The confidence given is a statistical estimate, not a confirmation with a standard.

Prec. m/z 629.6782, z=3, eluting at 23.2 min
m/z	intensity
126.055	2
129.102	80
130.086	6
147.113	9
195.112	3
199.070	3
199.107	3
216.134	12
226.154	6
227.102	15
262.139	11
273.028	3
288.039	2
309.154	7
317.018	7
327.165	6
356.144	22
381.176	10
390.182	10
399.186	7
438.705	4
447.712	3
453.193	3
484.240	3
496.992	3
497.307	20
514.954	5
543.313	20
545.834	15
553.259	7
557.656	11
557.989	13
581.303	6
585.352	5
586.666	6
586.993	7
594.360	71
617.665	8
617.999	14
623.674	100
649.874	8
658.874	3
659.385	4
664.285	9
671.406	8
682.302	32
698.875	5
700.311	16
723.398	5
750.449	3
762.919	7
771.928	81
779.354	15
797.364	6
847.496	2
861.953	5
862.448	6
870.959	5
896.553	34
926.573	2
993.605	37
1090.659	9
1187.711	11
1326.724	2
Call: ESKPEEPPPPKKPALDK - 0.99
Modifications: none | Calculated mass: 1886.0149 Da | Error: -1.1 ppm | Share of listed intensity explained: 89% | Bonds covered: 13 of 16 | Protein: Menin (MEN1, O00255) | Protein's organism: Homo sapiens | Neutral mass: 1886.013 Da | Residues whose order the peaks leave open: P10-K11, P13-L15
Ions assigned: 623.674 [parent-H2O^3] | 771.928 [y14^2] | 129.102 [y1-H2O] | 594.360 [y11^2] | 993.605 [y9] | 896.553 [y8] | 682.302 [b6-H2O] | 356.144 [PEE internal] | 497.307 [y9^2] | 543.313 [y5] | 700.311 [b6] | 227.102 [PE internal] | 779.354 [b7-H2O] | 545.834 [y10^2] | 557.989 [y15^3 isotope] | 216.134 [SK internal] | 557.656 [y15^3] | 262.139 [y2] | 1187.711 [y11] | 390.182 [b7-H2O^2] | 147.113 [y1] | 1090.659 [y10] | 671.406 [y6] | 649.874 [y12-H2O^2] | 762.919 [y14-H2O^2] | 399.186 [b7^2] | 553.259 [b5-H2O] | 327.165 [b3-H2O] | 862.448 [b16-NH3^2] | 586.666 [y16^3] | 797.364 [b7] | 226.154 [KP internal] | 130.086 [y1-NH3] | 585.352 [y11-H2O^2] | 514.954 [y14^3] | 870.959 [b16^2] | 723.398 [y13^2] | 861.953 [b16-H2O^2] | 438.705 [b8-H2O^2] | 453.193 [PEEP internal] | 447.712 [b8^2] | 199.107 [PE-CO internal] | 658.874 [y12^2] | 484.240 [KPEE internal] | 195.112 [PP internal] | 199.070 [b2-H2O]

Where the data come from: Biological source: Homo sapiens. The peptides result from digestion with trypsin. Tandem mass spectra were obtained by HCD.